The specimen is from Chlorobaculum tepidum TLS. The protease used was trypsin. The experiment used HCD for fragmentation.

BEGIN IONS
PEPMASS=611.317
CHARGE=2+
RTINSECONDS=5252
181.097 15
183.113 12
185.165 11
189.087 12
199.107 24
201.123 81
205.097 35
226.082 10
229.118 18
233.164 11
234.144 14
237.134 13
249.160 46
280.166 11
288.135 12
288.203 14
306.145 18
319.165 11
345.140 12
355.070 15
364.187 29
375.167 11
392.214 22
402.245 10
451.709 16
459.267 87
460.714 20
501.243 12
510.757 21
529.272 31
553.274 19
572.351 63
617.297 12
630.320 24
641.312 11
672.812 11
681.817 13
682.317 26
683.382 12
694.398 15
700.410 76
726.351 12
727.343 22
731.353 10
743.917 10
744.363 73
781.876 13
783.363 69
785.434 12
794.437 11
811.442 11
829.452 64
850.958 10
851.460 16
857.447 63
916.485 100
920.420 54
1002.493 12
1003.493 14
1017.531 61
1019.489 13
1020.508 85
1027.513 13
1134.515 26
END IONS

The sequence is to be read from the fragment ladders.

The precursor is at m/z 611.317, its charge is 2+, and its neutral mass is 1220.619 Da.

y series, reading in from the C-terminus, initial value water plus a proton (19.018):
y2 288.203: +269.185 = a gap that may be L/I + R (this step gives no order)
y3 402.245: +114.042 = N
y4 459.267: +57.022 = G
y5 572.351: +113.084 = L/I
y6 700.410: +128.059 = Q
y7 829.452: +129.042 = E
y8 916.485: +87.033 = S
y9 1017.531: +101.046 = T
Mass difference, last y ion to MH+: 204.10 = a gap that may be F + G (this step gives no order)

b ions, from the N-terminus, starting at a proton (1.007):
b2 205.097: +204.090 = a gap that may be F + G (this step gives no order)
b3 306.145: +101.048 = T

The steps fix (204.090 Da)TSEQLGN(269.185 Da), where a mass stands for residues that they leave open. Each L may be isoleucine.

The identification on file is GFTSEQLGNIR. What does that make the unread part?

204.090 Da is GF, whose residues add up to 204.090.
269.185 Da is IR, whose residues add up to 269.185.
The peptide's calculated mass is 1220.615 Da.

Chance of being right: 99%
Assignments:
205.097: b2
288.135: b3-H2O
288.203: y2
306.145: b3
345.140: SEQ internal
375.167: b4-H2O
402.245: y3
459.267: y4
572.351: y5
683.382: y6-NH3
700.410: y6
811.442: y7-H2O
829.452: y7
916.485: y8
1017.531: y9